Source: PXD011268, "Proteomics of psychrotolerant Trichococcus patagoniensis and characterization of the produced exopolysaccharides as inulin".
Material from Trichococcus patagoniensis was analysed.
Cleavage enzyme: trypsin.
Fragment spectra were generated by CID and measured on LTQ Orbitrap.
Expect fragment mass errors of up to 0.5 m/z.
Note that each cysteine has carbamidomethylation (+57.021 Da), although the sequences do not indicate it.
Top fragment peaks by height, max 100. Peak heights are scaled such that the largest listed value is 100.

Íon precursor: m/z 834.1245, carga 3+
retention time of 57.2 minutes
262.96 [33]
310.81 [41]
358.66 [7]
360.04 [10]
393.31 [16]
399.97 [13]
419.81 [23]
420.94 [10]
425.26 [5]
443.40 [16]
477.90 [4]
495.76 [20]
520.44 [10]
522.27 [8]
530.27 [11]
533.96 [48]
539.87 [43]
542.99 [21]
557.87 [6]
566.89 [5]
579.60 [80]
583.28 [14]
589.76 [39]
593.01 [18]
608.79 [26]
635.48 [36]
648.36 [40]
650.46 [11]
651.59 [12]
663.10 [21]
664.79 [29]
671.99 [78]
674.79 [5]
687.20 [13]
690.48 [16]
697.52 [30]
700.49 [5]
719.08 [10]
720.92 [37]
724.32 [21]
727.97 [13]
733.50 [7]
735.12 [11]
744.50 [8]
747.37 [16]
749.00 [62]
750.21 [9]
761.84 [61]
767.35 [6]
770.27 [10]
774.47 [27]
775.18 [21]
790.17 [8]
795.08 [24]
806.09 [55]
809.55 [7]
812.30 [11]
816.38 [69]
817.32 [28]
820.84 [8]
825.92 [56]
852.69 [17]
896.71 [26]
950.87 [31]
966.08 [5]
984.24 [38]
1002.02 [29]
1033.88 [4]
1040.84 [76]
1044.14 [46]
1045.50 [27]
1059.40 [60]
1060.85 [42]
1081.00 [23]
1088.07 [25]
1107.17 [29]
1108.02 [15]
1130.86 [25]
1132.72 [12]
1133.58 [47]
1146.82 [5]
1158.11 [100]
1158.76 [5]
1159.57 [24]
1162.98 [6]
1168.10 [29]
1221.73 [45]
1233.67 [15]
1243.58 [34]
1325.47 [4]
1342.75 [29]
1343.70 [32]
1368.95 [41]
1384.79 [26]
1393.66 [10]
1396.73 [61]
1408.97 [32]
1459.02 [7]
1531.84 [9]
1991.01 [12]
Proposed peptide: WTSQSALDLGVPLPLITESVFAR (0.99)
PTMs: none
Error: +5.7 ppm
Bond coverage: 12 of 22
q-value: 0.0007
Precursor neutral mass: 2499.352 Da
Matched peaks: 393.31 is y3 +FAR, 809.55 is y7, 1132.72 is y10 +PLI, 566.89 is y10(2+), 1342.75 is y12 +PL, 671.99 is y12(2+), 806.09 is y15(2+) +LGV, 1107.17 is y21(2+), 1158.11 is y22(2+) +T, 774.47 is b7, 1059.40 is b10 +DLG, 530.27 is b10(2+), 579.60 is b11(2+) +V, 733.50 is b14(2+) +PLP, 790.17 is b15(2+) +L, 896.71 is b17(2+) +IT, 724.32 is b14-H2O(2+), 1991.01 is b19-H2O, 1045.50 is b20-H2O(2+)